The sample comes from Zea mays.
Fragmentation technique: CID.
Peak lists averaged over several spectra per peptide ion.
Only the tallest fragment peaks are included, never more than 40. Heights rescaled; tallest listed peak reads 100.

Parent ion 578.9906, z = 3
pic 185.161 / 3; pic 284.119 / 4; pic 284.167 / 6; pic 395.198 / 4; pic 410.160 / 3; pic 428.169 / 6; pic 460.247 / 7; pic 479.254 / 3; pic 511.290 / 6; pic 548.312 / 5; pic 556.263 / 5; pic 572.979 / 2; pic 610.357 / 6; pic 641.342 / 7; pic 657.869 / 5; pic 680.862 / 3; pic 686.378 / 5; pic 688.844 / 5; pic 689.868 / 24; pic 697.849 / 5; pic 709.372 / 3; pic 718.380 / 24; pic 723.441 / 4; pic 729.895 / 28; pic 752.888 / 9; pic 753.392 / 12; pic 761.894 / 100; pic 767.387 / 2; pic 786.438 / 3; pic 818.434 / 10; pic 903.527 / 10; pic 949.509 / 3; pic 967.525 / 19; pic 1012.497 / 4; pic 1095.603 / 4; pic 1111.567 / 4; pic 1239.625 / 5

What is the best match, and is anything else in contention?
#1 VISGPGEKPM[+15.9949]IVVQHK	99%

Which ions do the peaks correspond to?
284.167: y2, 610.357: y5, 723.441: y6, 967.525: y8, 548.312: y9^2, 641.342: y11^2, 689.868: y12^2, 718.380: y13^2, 479.254: y13^3, 761.894: y14^2, 818.434: y15^2, 1012.497: b10, 395.198: y3-17, 903.527: y8-64, 657.869: y12-64^2, 680.862: y12-18^2, 686.378: y13-64^2, 709.372: y13-18^2, 729.895: y14-64^2, 752.888: y14-18^2, 786.438: y15-64^2, 185.161: a2, 572.979: prec-18^3, 284.119: PGE internal, 753.392: y14-18^2 M+1